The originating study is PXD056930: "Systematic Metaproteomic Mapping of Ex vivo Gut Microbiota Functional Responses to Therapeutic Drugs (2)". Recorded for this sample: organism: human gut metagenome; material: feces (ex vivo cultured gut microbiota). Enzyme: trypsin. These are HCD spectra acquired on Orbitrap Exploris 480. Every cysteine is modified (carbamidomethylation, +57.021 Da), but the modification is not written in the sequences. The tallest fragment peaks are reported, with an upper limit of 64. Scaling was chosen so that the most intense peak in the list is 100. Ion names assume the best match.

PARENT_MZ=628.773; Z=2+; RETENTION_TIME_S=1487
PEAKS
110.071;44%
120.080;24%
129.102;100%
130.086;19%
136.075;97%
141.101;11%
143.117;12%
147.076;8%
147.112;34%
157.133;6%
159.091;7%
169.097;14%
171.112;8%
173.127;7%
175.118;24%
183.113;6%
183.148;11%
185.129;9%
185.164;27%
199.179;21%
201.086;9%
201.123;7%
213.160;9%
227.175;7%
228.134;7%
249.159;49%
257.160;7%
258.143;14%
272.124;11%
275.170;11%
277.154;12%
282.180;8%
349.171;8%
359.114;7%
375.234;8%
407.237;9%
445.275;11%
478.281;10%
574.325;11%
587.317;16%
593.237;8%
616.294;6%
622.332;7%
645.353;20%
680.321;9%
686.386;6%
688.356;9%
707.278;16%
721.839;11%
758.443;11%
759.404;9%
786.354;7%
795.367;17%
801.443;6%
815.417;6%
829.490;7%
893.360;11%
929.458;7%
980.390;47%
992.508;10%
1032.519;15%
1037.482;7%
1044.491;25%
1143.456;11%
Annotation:
147.112,y_1 +K
349.171,y_3 +SD
593.237,y_5 +DE
707.278,y_6 +N
893.360,y_7 +W
980.390,y_8 +S
1143.456,y_9 +Y
277.154,b_2 +LY
129.102,y_1-H2O
130.086,y_1-NH3
249.159,a_2
136.075,immonium Y
159.091,immonium W
Interpretation: LYSWNDESDK, high
Formula: C55H77N13O21 | Calculated monoisotopic mass: 1255.5357 Da | Explained intensity: 42% | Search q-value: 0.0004 | Neutral mass: 1255.531 Da